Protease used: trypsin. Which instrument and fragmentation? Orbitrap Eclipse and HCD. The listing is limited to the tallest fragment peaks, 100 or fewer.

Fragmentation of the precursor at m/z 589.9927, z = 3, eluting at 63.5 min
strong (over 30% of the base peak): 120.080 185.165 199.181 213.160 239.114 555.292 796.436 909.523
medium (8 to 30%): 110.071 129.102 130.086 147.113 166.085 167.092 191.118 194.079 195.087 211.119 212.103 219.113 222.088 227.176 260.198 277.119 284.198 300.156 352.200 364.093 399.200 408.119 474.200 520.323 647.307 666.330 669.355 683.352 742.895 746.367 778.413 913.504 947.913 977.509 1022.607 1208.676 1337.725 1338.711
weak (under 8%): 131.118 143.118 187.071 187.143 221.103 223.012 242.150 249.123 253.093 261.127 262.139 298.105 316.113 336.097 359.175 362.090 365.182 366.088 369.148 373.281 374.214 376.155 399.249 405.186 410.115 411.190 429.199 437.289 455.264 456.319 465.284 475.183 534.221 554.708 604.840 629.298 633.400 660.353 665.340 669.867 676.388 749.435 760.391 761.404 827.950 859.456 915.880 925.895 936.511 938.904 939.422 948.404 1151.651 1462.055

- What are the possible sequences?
  IVAFEGELLLQGVHDK
Match confidence: 99%

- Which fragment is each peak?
  - y1 +K, 147.11
- y2 +D, 262.14
- y3 +H, 399.20
- y5 +GV, 555.29
- y6 +Q, 683.35
- y7 +L, 796.44
- y8 +L, 909.52
- y8(2+), 455.26
- y9 +L, 1022.61
- y10 +E, 1151.65
- y11 +G, 1208.68
- y11(2+), 604.84
- y12 +E, 1337.73
- y12(2+), 669.36
- y13(2+) +F, 742.90
- y14(2+) +A, 778.41
- y15(2+) +V, 827.95
- b2 +IV, 213.16
- b3 +A, 284.20
- b7, 746.37
- b8 +L, 859.46
- y1-18, 129.10
- y1-17, 130.09
- y6-18, 665.34
- y6-17, 666.33
- y12-18(2+), 660.35
- a2, 185.17
- int. EG, 187.07
- int. AF-28, 191.12
- int. LL-28, 199.18
- int. AF, 219.11
- int. LL, 227.18
- int. LQ, 242.15
- int. FE-28, 249.12
- int. HD, 253.09
- int. FE, 277.12
- int. EGE-18, 298.11
- int. GEL, 300.16
- int. EGE, 316.11
- int. EGEL, 429.20
- imm H, 110.07
- imm F, 120.08

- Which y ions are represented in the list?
  y1, y2, y3, y5, y6, y7, y8, y9, y10, y11, y12, y13, y14 and y15.

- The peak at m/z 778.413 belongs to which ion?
  Peak m/z 778.413 -> y14(2+): the last 14 residues (AFEGELLLQGVHDK), charge 2+.

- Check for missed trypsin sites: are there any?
  No missed cleavages.